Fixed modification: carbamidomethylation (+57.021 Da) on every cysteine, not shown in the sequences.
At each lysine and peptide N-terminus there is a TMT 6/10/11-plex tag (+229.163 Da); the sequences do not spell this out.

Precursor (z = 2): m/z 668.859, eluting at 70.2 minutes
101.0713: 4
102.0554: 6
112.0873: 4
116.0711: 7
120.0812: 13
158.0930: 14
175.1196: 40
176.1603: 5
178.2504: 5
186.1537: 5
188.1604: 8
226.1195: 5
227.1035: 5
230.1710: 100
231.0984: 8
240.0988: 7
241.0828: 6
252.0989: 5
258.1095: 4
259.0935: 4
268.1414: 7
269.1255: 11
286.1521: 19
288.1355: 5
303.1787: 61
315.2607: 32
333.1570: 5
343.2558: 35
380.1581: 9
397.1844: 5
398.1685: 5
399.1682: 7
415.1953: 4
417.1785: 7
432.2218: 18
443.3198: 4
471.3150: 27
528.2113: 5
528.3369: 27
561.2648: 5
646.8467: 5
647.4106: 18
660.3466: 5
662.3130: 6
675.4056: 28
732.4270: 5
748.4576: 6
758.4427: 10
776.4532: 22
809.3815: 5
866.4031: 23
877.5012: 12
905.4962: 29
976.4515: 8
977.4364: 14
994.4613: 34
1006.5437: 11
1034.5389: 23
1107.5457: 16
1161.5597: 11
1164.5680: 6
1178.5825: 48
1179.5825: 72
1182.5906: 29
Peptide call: IQGFTEEQR
Probability: 0.99
Modifications: only the fixed ones; Calculated monoisotopic mass: 1335.6986 Da; Share of listed intensity explained: 70%; Bond coverage: 8 of 8; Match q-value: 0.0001; Source protein: DegT/DnrJ/EryC1/StrS aminotransferase (Dhaf_1037, B8FZM3); Observed mass: 1335.703 Da
Matched peaks:
230.1710  whole tag
303.1787  y2
175.1196  y1
343.2558  b1
994.4613  y8
315.2607  a1
905.4962  b6
675.4056  b4
471.3150  b2
528.3369  b3
866.4031  y7
1034.5389  b7
776.4532  b5
286.1521  y2-NH3
432.2218  y3
647.4106  a4
977.4364  y8-NH3
158.0930  y1-NH3
120.0812  imm F
877.5012  a6
1006.5437  a7
758.4427  b5-H2O
231.0984  int(TE)
976.4515  y8-H2O
240.0988  int(EQ-H2O)
662.3130  y5
241.0828  int(EE-H2O)
748.4576  a5
102.0554  imm E
333.1570  int(QGF)
660.3466  precursor-NH3^2+
561.2648  y4
809.3815  y6
259.0935  int(EE)
415.1953  y3-NH3
258.1095  int(EQ)
101.0713  imm Q
443.3198  a2
112.0873  imm R-NH3

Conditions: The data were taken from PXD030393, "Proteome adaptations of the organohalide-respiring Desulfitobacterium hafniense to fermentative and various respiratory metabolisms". Sample source (organism): Desulfitobacterium hafniense DCB-2. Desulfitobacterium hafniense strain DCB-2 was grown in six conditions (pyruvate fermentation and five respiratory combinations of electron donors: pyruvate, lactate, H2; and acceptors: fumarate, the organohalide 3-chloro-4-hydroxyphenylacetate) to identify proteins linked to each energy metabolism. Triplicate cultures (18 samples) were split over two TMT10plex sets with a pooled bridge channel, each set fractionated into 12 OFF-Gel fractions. Sample details: strain: DCB-2; material: cells; extract: OFF-Gel peptide fraction; fraction: 01. Digest: trypsin. MS2 spectra: HCD, acquired on Orbitrap Fusion Lumos.